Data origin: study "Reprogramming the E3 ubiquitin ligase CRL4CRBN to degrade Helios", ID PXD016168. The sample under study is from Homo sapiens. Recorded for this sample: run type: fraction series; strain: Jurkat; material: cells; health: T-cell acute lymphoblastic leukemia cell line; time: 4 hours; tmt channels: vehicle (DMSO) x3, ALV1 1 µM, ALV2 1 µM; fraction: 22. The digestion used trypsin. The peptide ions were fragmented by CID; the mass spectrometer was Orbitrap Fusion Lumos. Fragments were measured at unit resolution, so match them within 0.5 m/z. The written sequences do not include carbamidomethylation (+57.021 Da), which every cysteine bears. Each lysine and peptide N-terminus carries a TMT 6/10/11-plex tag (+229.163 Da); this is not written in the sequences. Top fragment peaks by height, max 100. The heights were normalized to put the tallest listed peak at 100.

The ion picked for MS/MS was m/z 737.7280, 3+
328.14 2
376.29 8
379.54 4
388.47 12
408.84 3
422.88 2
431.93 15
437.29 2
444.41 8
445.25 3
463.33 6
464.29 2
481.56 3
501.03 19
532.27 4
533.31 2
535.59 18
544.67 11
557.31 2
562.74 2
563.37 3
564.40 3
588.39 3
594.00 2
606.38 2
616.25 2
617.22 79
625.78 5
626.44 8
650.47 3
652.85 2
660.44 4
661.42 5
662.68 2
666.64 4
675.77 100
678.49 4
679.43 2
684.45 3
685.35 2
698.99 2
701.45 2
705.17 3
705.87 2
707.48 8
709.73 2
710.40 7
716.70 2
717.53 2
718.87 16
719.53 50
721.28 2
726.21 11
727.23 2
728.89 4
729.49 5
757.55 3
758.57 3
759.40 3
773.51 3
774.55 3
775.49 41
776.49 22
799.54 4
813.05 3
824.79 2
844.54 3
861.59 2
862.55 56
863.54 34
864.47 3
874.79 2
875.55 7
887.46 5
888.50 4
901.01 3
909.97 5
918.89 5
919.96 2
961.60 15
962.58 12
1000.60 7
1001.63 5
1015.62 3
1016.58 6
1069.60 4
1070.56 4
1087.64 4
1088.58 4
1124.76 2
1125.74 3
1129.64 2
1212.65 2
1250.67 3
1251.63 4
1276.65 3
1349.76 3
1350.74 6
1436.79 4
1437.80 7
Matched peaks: b12++ at 675.77; b11-H2O++ at 617.22; y6 at 862.55; y5 at 775.49; y6 M+1 at 863.54; y5 M+1 at 776.49; b9++ at 501.03; b10-H2O++ at 535.59; b13++ at 718.87; y6++ at 431.93; y7 at 961.60; y5++ at 388.47; b10++ at 544.67; b8++ at 444.41; y1 at 376.29; b9 at 1000.60; y2 at 463.33; b8 at 887.46; b9 M+1 at 1001.63; y4-NH3 at 661.42; b10-H2O at 1069.60; b13 at 1436.79; b10 at 1087.64; b8 M+1 at 888.50; y4 at 678.49; b12 at 1349.76; b11 at 1250.67; y3 at 564.40; y6-H2O at 844.54; y8 at 1124.76; y9++ at 606.38; y4 M+1 at 679.43; y2 M+1 at 464.29
Putative peptide: SQAN(+0.98)GAGALSYVSPNTSK - highly likely, 85%; or SQ(+0.98)ANGAGALSYVSPNTSK - less likely, 5%
The doubt is over which residue is modified.
Mods: deamidation on N4
Elemental formula: C89[13C]8H157N23[15N]2O33
Calculated monoisotopic mass: 2210.1585 Da
Mass error: +1.7 ppm
Bond coverage: 10 of 17
Protein match: Poly(A)-specific ribonuclease PARN (PARN, O95453)
Residues: 151-168
Organism: Homo sapiens
Order not shown by the fragments: S1-A8